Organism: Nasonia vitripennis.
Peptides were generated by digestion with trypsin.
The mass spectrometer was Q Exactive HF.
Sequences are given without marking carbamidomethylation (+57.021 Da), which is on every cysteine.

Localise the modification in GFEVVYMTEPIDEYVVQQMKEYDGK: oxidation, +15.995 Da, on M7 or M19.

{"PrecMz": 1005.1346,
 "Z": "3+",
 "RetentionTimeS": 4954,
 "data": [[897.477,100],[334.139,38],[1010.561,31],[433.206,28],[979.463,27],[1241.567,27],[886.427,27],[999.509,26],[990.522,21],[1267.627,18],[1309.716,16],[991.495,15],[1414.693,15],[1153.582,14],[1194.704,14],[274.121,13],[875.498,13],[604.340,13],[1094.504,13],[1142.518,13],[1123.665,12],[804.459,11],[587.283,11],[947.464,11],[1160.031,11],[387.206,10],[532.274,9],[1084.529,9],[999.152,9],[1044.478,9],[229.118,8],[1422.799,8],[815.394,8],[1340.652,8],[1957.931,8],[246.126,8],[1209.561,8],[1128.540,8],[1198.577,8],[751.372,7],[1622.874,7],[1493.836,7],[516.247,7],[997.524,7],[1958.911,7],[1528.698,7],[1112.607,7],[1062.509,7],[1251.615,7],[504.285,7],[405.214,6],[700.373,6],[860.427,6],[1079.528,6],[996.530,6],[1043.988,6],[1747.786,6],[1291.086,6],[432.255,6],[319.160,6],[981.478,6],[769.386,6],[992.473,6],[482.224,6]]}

The ions y16 2+ at 979.463, y18 2+ at 1094.504 and y9 at 1142.518 fit M19 and not M7. The modification is placed on M19, which gives GFEVVYMTEPIDEYVVQQM[+15.9949]KEYDGK.

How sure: high
Peak labels: y3 at 319.16 | y4 at 482.22 | y9 at 1142.52 | y10 at 1241.57 | y11 at 1340.65 | y14 at 1747.79 | y16 at 1957.93 | y16 2+ at 979.46 | y17 2+ at 1043.99 | y18 2+ at 1094.50 | y19 2+ at 1160.03 | y21 2+ at 1291.09 | b3 at 334.14 | b4 at 433.21 | b5 at 532.27 | y16-CH4SO 2+ at 947.46 | y18-CH4SO 2+ at 1062.51 | a4 at 405.21
Probably mixed in: CLIEALDAILPPSRPTDK/2 at m/z 1005.04, with b2 at 274.12 | b3 at 387.21 | b4 at 516.25 | b5 at 587.28 | b6 at 700.37 | b7 at 815.39 | b8 at 886.43 | y8 at 897.48 | y9 at 1010.56 | b10 at 1112.61 | y12 at 1309.72 | y13 at 1422.80 | y14 at 1493.84 | y15 at 1622.87